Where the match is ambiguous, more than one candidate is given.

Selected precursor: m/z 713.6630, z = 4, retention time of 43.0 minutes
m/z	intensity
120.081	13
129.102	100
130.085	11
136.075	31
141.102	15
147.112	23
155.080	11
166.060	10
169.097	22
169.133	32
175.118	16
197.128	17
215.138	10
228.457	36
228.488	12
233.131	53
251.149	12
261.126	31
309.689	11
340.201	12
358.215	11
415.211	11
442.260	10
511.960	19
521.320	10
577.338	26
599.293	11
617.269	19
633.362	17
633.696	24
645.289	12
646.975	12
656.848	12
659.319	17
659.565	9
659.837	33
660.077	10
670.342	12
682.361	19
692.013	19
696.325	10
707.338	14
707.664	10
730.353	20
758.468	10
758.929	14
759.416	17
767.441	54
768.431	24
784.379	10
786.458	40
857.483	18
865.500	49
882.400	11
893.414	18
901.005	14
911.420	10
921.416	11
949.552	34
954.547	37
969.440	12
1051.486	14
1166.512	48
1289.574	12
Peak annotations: {"175.118": "y_1", "309.689": "b_6^2", "340.201": "y_6^2", "358.215": "b_7^2", "442.260": "b_9^2", "511.960": "y_15^3", "521.320": "b_5", "577.338": "y_17^3", "633.362": "y_19^3", "633.696": "y_19^3 13C", "758.468": "a_8", "758.929": "y_15-NH3^2", "767.441": "y_15^2", "786.458": "b_8", "857.483": "b_18^2", "865.500": "y_17^2", "901.005": "y_18^2", "949.552": "y_19^2", "954.547": "b_10"}
Putative peptide: RPLPGPPAPAPAPVPAARPPPPAPGPRPR
Posterior probability: 90%
Formula: C132H211N41O30
Bonds covered: 12 of 28
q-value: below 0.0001
Organism: Homo sapiens
Measured neutral mass: 2850.623 Da
Residues the ladder does not order: R1-G5, P13-V14, P15-R18, P19-A23, P24-P28

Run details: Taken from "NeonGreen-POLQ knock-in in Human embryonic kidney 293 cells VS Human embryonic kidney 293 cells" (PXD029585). The sample was sourced from Homo sapiens. Conditions of this sample: strain: HEK-293T; material: nuclear extract; extract: mNeonGreen-Trap immunoprecipitation. The digestion used trypsin. Spectra were recorded on Orbitrap Exploris 480 using HCD fragmentation.